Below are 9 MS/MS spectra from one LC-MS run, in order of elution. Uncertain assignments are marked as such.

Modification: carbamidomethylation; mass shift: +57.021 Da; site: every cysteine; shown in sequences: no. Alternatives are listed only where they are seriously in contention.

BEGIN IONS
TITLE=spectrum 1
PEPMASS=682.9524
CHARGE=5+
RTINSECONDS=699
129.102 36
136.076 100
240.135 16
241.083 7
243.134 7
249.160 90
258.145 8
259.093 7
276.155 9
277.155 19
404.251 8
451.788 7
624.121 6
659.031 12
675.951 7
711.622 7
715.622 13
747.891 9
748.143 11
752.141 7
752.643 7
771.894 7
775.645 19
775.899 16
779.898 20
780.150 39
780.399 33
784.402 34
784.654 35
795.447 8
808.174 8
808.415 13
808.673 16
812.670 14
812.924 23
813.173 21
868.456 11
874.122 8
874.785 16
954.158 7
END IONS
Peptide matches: {"YLEEQKTEN[+0.9840]GKDKEQKQTNTDKEKIKEK": "likely, 65%", "YLEEQ[+0.9840]KTENGKDKEQKQTNTDKEKIKEK": "long shot, 10%", "YLEEQKTENGKDKEQ[+0.9840]KQTNTDKEKIKEK": "long shot, 10%"}
These differ only in where the modification sits.
Taxon: Homo sapiens
Assigned peaks, taking the likeliest candidate: [(129.10, "y1-H2O"), (136.08, "immonium Y"), (249.16, "a2"), (258.15, "y2-H2O"), (276.16, "y2"), (277.16, "b2"), (404.25, "y3"), (451.79, "y7++"), (659.03, "y16+++"), (795.45, "y13++"), (874.12, "y22+++")]

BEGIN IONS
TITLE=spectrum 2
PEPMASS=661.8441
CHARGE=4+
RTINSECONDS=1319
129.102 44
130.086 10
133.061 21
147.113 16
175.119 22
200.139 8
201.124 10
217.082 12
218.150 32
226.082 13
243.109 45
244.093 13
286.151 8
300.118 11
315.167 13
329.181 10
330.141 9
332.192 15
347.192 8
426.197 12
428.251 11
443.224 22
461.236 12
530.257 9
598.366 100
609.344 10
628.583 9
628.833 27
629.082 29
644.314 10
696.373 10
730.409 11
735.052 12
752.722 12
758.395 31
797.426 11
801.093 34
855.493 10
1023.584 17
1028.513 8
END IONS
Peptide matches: {"DQKADQDRLDLEERKKVETEAK": "very likely, 90%"}
Mods: none; Chemical formula: C109H186N34O42; Theoretical neutral mass: 2643.3464 Da; Taxon: Homo sapiens
Assigned peaks: [(129.10, "y1-H2O"), (130.09, "y1-NH3"), (147.11, "y1"), (200.14, "y2-H2O"), (201.12, "y2-NH3"), (218.15, "y2"), (226.08, "b2-H2O"), (244.09, "b2"), (315.17, "internal KAD"), (329.18, "y3-H2O"), (347.19, "y3"), (426.20, "b4-NH3"), (443.22, "b4"), (609.34, "y10++"), (696.37, "y17+++"), (730.41, "y12++"), (758.40, "y19+++"), (801.09, "y20+++")]

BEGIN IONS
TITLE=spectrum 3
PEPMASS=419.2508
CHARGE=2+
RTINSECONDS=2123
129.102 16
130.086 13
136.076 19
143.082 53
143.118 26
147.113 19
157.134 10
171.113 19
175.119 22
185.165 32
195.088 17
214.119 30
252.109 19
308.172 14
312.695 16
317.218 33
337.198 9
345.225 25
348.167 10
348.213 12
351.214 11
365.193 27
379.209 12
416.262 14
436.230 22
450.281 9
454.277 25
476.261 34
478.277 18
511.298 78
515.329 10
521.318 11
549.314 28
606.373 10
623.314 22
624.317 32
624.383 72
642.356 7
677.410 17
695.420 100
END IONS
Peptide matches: {"[+43.0058]-VALGHGLK": "near certain, 99%"}
Mods: carbamylation on the N-terminus; Chemical formula: C37H64N12O10; Theoretical neutral mass: 836.4868 Da; Taxon: Homo sapiens
Assigned peaks: [(129.10, "y1-H2O"), (130.09, "y1-NH3"), (143.08, "b1"), (143.12, "internal LG-CO"), (147.11, "y1"), (171.11, "internal LG"), (195.09, "internal GH"), (214.12, "b2"), (252.11, "internal GHG"), (308.17, "internal LGH"), (312.70, "y6++"), (317.22, "y3"), (348.21, "y7++"), (365.19, "internal LGHG"), (379.21, "internal ALGH"), (454.28, "y4"), (511.30, "y5"), (624.38, "y6"), (695.42, "y7")]

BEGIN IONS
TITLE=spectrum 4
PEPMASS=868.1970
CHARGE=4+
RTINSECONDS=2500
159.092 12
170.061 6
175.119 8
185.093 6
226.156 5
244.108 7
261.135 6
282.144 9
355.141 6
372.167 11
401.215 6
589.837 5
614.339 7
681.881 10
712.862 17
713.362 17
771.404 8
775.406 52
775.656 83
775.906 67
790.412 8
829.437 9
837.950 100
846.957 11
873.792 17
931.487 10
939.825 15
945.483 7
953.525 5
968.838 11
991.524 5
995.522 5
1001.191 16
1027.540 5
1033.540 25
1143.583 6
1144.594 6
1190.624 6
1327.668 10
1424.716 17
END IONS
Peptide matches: {"WGQPPSPTPVPRPPDADPNTPSPKPLEGRPER": "very likely, 90%"}
Mods: none; Chemical formula: C154H237N45O47; Theoretical neutral mass: 3468.7538 Da; Taxon: Homo sapiens
Assigned peaks: [(159.09, "immonium W"), (175.12, "y1"), (185.09, "internal PS"), (226.16, "internal PK"), (244.11, "b2"), (282.14, "internal PPS"), (355.14, "b3-NH3"), (372.17, "b3"), (401.22, "y3"), (589.84, "y10++"), (614.34, "y5"), (681.88, "y12++"), (775.41, "y29++++"), (775.66, "y29++++ iso1"), (775.91, "y29++++ iso2"), (829.44, "y15-NH3++"), (837.95, "y15++"), (873.79, "y24+++"), (939.83, "y26+++"), (953.53, "y8"), (968.84, "y27+++"), (1001.19, "y28+++"), (1033.54, "y29+++")]

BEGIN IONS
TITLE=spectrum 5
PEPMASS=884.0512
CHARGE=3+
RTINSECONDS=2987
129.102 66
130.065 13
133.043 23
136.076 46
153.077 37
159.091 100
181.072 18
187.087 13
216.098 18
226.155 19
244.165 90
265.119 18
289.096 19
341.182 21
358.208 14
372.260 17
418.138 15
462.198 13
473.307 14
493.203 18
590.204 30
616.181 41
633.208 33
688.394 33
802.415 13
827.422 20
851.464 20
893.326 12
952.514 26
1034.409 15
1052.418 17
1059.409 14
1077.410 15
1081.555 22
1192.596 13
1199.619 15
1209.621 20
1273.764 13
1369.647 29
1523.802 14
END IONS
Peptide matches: {"[+43.0058]-HYCEPYTTWCQETYSQTKPK": "near certain, 99%"}
Mods: carbamylation on the N-terminus; Chemical formula: C116H164N30O38S2; Theoretical neutral mass: 2649.1264 Da; Taxon: Homo sapiens
Assigned peaks: [(129.10, "y1-H2O"), (133.04, "immonium C(cam)"), (136.08, "immonium Y"), (153.08, "a1"), (159.09, "immonium W"), (181.07, "b1"), (216.10, "internal SQ"), (226.16, "y2-H2O"), (244.17, "y2"), (265.12, "internal YT"), (289.10, "internal CQ"), (358.21, "internal QTK"), (372.26, "y3"), (418.14, "internal CQE"), (473.31, "y4"), (633.21, "b4"), (688.39, "y6"), (851.46, "y7"), (893.33, "b6"), (952.51, "y8"), (1077.41, "b8-H2O"), (1081.56, "y9"), (1192.60, "y10-NH3"), (1209.62, "y10"), (1369.65, "y11")]

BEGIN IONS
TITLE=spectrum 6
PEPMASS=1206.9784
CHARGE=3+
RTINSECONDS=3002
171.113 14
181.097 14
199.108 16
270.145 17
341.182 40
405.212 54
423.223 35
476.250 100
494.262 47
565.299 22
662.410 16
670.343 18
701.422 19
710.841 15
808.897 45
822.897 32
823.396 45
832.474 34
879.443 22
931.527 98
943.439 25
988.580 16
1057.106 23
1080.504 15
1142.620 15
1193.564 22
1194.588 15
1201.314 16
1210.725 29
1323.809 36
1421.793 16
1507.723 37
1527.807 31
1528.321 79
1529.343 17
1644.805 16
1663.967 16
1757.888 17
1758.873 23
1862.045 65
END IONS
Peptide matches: {"[-17.0265]-QLPTAAPDKTEVTGDHIPTPQDLPQRKPSLVASK": "very likely, 90%"}
Mods: cyclisation to pyroglutamate on the N-terminus; Chemical formula: C159H260N44O52; Theoretical neutral mass: 3617.9053 Da; Taxon: Homo sapiens
Assigned peaks: [(171.11, "internal VA"), (181.10, "internal PT-H2O"), (199.11, "internal PT"), (270.15, "internal PTA"), (341.18, "internal PDK"), (405.21, "b4-H2O"), (423.22, "b4"), (476.25, "b5-H2O"), (494.26, "b5"), (565.30, "b6"), (662.41, "y12++"), (670.34, "internal PDKTEV"), (701.42, "y7"), (822.90, "b16++"), (823.40, "b16++ iso1"), (832.47, "y15++"), (879.44, "b17++"), (931.53, "y17++"), (1142.62, "y21++"), (1201.31, "p-NH3+++"), (1210.73, "y11"), (1323.81, "y12"), (1421.79, "y26++"), (1507.72, "b15"), (1527.81, "y28++"), (1528.32, "y28++ iso1"), (1644.81, "b16"), (1663.97, "y15"), (1757.89, "b17"), (1862.05, "y17")]

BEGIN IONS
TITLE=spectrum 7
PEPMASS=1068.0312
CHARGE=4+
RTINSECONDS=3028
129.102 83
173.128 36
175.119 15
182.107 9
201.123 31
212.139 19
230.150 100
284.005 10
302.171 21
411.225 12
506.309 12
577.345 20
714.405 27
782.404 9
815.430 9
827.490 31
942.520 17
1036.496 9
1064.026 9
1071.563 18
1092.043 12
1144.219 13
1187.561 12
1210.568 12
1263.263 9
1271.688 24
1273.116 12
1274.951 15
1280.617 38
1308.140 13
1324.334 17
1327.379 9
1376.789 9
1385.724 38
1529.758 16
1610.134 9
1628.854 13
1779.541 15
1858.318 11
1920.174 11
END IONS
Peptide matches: {"SLTKPLAENEEGEKQSEAENTEQVNKNSIEDIHAFAIR": "very likely, 90%"}
Mods: none; Chemical formula: C180H290N52O68; Theoretical neutral mass: 4268.0833 Da; Taxon: Homo sapiens
Assigned peaks: [(173.13, "a2"), (175.12, "y1"), (201.12, "b2"), (212.14, "internal TK-H2O"), (230.15, "internal TK"), (302.17, "b3"), (411.23, "internal PLAE"), (506.31, "y4"), (577.35, "y5"), (714.41, "y6"), (827.49, "y7"), (942.52, "y8"), (1071.56, "y9"), (1210.57, "y32+++"), (1271.69, "y11"), (1280.62, "y34+++"), (1308.14, "y23++"), (1385.72, "y12")]

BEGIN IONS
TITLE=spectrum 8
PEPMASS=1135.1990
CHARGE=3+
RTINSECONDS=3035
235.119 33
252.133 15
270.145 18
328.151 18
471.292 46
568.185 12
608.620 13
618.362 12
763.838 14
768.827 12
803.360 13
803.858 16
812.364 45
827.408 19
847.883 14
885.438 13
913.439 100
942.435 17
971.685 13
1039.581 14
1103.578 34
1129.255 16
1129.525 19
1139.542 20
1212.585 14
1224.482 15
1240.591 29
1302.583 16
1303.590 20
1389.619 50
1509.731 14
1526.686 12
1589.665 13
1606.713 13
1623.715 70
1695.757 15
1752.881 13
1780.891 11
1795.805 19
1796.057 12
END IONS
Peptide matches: {"DSERAPASVPETPTAVTAPHSSSWDTYYQPR": "very likely, 90%"}
Mods: none; Chemical formula: C148H219N41O52; Theoretical neutral mass: 3402.5753 Da; Taxon: Homo sapiens
Assigned peaks: [(235.12, "internal PH"), (252.13, "internal PTA-H2O"), (270.15, "internal PTA"), (328.15, "internal PET"), (763.84, "y12++"), (803.36, "y13-H2O++"), (803.86, "y13-NH3++"), (812.36, "y13++"), (827.41, "y6"), (847.88, "y14++"), (913.44, "b9"), (942.44, "y7"), (1129.53, "p-NH3+++"), (1139.54, "b11"), (1212.59, "a12"), (1240.59, "b12"), (1302.58, "y10"), (1303.59, "y10 iso1"), (1389.62, "y11"), (1509.73, "b15"), (1526.69, "y12"), (1606.71, "y13-NH3"), (1623.72, "y13"), (1752.88, "a18"), (1780.89, "b18"), (1795.81, "y15")]

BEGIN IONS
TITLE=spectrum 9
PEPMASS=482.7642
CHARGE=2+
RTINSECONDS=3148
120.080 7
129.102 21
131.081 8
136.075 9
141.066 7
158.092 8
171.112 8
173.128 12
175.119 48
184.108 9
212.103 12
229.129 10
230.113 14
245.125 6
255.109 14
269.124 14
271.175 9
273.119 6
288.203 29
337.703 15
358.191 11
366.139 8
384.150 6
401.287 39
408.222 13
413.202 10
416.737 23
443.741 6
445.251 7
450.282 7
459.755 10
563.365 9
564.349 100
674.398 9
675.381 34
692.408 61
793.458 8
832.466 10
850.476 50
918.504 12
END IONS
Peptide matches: {"[+43.0058]-AGTQYLLR": "near certain, 99%"}
Mods: carbamylation on the N-terminus; Chemical formula: C42H69N13O13; Theoretical neutral mass: 963.5138 Da; Taxon: Homo sapiens
Assigned peaks: [(136.08, "immonium Y"), (158.09, "y1-NH3"), (175.12, "y1"), (230.11, "internal TQ"), (245.13, "a3"), (255.11, "b3-H2O"), (271.18, "y2-NH3"), (273.12, "b3"), (288.20, "y2"), (384.15, "b4-NH3"), (401.29, "y3"), (416.74, "y7-H2O++"), (564.35, "y4"), (675.38, "y5-NH3"), (692.41, "y5"), (793.46, "y6"), (832.47, "y7-H2O"), (850.48, "y7")]
Looks chimeric with: GGPTVDPEELFRK, charge 3, m/z 482.25; its peaks: b3 212.10, y3 450.28, y4 563.37, y7 918.50

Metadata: Species of origin: Homo sapiens. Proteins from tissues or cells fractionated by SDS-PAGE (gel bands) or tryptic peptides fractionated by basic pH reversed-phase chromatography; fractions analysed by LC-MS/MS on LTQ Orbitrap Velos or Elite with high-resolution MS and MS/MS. The sample: clinical group: histologically normal; time: fetal; material: ovary; extract: basic reversed-phase peptide fractionation; method: basic reversed-phase fractionation, LTQ Orbitrap Elite; fraction: 08. The digestion used trypsin. The experiment used HCD for fragmentation.